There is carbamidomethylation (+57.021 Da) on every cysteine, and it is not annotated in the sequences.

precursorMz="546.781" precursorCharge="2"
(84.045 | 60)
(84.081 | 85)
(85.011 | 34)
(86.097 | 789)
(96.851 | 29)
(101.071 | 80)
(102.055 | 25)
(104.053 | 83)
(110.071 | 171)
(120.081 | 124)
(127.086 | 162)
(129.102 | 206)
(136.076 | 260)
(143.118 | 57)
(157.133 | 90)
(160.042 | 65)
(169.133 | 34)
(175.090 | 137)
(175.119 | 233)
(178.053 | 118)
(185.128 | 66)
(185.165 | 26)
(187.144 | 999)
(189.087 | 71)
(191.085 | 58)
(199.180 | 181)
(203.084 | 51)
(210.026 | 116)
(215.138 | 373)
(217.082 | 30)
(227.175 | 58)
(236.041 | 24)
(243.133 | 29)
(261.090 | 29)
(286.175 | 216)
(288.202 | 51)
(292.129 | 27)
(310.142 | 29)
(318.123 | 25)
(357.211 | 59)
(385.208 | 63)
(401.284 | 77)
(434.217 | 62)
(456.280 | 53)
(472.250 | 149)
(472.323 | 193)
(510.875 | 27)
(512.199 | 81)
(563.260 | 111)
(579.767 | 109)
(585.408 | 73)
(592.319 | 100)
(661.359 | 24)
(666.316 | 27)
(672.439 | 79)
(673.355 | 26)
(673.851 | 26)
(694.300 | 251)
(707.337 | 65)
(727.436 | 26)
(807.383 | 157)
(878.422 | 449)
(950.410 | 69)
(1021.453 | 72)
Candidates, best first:
1. TIALMEVCR (prob. 0.99)
PTMs: only the fixed ones | Matched intensity: 52% | Cleavages seen: 6 of 8 | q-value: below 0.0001 | Source protein: Peptide chain release factor 3 (prfC, Q9HXB0) | Position in protein: 121-129 | Precursor neutral mass: 1091.547 Da | Order taken from the database: T1-I2, V7-C8
Peaks accounted for: [(175.119, "y1"), (434.217, "y3"), (563.260, "y4"), (694.300, "y5"), (807.383, "y6"), (878.422, "y7"), (215.138, "b2"), (286.175, "b3"), (318.123, "y2-NH3"), (187.144, "a2"), (157.133, "int(IA-CO)"), (185.128, "int(IA)"), (261.090, "int(ME)"), (84.045, "imm E-H2O"), (86.097, "imm L/I"), (102.055, "imm E"), (104.053, "imm M")]

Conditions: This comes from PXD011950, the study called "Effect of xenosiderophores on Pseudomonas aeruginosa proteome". Source organism: Pseudomonas aeruginosa PAO1. The sample: strain: PAO1; material: cell lysate; medium: iron-starvation medium. Proteolytic enzyme: trypsin. Acquisition was done on Q Exactive.